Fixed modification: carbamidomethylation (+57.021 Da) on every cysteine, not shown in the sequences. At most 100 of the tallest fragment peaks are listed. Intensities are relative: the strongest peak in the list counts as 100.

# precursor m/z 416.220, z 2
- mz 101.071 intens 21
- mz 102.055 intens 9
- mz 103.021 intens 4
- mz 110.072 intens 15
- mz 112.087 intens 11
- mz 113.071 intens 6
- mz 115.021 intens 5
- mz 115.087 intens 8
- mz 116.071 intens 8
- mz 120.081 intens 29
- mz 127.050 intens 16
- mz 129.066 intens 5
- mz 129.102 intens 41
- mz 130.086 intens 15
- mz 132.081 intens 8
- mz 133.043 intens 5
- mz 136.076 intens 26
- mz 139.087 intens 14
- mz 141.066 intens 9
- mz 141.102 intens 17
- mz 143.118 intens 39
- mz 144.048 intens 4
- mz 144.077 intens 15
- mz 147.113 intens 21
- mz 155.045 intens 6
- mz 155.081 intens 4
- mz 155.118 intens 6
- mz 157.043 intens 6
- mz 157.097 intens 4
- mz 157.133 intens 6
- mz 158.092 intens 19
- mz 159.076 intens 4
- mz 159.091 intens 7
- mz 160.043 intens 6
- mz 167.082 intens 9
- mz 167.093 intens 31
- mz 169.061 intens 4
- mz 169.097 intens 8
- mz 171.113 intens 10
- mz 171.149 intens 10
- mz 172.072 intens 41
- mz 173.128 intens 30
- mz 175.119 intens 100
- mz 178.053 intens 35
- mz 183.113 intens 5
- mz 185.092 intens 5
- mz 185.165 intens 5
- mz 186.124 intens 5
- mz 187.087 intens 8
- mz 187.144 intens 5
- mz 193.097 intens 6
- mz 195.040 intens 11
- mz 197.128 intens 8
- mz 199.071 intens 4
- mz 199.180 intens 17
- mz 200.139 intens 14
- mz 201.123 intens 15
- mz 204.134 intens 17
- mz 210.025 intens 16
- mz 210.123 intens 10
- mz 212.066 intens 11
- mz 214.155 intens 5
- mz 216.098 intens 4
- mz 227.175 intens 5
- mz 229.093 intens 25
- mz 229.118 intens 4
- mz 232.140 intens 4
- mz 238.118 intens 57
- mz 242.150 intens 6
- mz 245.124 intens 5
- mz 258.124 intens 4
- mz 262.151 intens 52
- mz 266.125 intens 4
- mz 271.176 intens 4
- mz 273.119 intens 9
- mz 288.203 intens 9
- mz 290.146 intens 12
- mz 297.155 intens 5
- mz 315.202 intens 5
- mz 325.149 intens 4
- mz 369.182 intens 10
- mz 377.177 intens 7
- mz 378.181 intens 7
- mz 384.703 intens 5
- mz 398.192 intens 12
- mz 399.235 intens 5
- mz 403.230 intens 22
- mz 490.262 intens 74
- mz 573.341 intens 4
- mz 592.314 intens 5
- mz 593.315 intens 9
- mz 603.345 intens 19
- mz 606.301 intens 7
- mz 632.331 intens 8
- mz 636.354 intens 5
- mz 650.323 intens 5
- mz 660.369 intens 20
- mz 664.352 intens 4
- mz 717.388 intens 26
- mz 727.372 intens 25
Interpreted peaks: 175.12 -> y1+, 290.15 -> y2+, 403.23 -> y3+, 490.26 -> y4+, 603.35 -> y5+, 660.37 -> y6+, 717.39 -> y7+, 172.07 -> b2+, 229.09 -> b3+, 158.09 -> y1-NH3+, 273.12 -> y2-NH3+, 155.05 -> b2-NH3+, 212.07 -> b3-NH3+, 325.15 -> b4-NH3+, 144.08 -> a2+, 112.09 -> R-NH3 immonium
Call: NGGLSLDR, confident
Modifications: none
Chemical formula: C33H58N12O13
Bond coverage: 7 of 7
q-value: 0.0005
Observed mass: 830.425 Da
Order taken from the database: none

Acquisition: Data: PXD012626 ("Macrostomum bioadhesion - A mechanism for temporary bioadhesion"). The sample was taken from Macrostomum lignano. The proteins underwent trypsin digestion. The instrument in this experiment was Q Exactive; ions were fragmented by HCD.